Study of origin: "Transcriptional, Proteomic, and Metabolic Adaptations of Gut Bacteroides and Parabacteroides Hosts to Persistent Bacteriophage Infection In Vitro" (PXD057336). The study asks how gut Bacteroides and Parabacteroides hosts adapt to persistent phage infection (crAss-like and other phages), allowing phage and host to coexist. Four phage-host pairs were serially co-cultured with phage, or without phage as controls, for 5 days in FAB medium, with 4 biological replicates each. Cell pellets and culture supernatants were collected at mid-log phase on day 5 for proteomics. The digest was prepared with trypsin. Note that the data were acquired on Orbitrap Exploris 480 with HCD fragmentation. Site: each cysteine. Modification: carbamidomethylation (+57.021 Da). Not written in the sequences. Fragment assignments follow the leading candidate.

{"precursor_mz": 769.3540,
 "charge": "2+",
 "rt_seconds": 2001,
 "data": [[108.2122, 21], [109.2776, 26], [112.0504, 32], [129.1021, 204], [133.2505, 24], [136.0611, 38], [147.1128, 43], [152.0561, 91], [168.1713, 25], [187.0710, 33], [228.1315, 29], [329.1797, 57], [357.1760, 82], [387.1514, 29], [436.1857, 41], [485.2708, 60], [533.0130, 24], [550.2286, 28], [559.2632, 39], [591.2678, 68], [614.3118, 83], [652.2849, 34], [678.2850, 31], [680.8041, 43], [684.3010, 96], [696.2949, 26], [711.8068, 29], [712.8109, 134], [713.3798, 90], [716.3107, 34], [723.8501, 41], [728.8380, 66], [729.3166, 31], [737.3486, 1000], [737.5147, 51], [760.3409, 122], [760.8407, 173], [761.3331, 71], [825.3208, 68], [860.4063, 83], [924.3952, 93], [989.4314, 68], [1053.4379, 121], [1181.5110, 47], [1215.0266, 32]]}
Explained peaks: [(147.11, "y1"), (436.19, "y3"), (550.23, "y4"), (678.29, "y5"), (825.32, "y6"), (924.40, "y7"), (1053.44, "y8"), (1181.51, "y9"), (591.27, "y9^2"), (684.30, "y11^2"), (712.81, "y12^2"), (228.13, "b3"), (357.18, "b4"), (485.27, "b5"), (614.31, "b6"), (713.38, "b7"), (860.41, "b8"), (696.29, "b12^2"), (129.10, "y1-H2O"), (989.43, "y8-CH4SO"), (329.18, "a4"), (737.35, "parent-CH4SO^2"), (760.34, "parent-H2O^2"), (760.84, "parent-NH3^2"), (187.07, "internal GE")]
Suggested sequence: LGGEKEVM[Oxidation]QNCEK - near certain
PTMs: oxidation on M8
Mass error: +1.4 ppm
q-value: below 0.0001
Observed mass: 1536.693 Da
Order taken from the database: C11-E12